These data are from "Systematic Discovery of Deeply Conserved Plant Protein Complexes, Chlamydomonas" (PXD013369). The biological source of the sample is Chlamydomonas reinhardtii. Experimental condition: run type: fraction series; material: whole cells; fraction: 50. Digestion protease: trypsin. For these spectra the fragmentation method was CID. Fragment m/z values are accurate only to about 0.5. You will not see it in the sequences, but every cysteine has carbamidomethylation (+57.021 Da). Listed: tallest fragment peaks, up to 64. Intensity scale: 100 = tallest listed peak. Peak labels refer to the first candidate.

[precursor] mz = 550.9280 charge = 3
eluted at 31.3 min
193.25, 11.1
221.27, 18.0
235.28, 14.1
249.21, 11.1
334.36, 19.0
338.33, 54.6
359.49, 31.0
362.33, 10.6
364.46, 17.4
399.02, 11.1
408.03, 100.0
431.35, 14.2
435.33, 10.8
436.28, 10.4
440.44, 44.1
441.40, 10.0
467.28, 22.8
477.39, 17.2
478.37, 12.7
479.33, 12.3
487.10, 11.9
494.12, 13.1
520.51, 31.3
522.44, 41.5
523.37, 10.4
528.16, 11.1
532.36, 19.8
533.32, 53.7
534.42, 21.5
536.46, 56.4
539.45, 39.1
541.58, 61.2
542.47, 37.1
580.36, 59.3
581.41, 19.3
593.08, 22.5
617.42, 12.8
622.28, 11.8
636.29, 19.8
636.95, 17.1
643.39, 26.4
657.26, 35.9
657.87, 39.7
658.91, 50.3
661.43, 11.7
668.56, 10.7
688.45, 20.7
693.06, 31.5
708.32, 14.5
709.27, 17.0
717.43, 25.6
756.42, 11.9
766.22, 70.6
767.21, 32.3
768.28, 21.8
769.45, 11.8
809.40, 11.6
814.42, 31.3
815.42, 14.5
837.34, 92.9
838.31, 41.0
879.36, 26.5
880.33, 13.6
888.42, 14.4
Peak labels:
  338.33 y2 +YR
  467.28 y3 +E
  580.36 y4 +L
  717.43 y5 +H
  814.42 y6 +P
  408.03 y6 2+
  435.33 b3 +RDY
  708.32 b5 +IC
  837.34 b6 +E
  536.46 b8 2+ +PH
  593.08 b9 2+ +L
  657.26 b10 2+ +E
  581.41 y4 isotope
  815.42 y6 isotope
  838.31 b6 isotope
Interpretation: RDYICEPHLEYR
Probability correct: 0.99
Mods: only the fixed ones
Monoisotopic mass: 1649.7620 Da
Precursor error: +0.1 ppm
Bond coverage: 7 of 11
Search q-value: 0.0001
Observed mass: 1649.762 Da
Order not fixed by the main ion series: R1-Y3, I4-C5, Y11-R12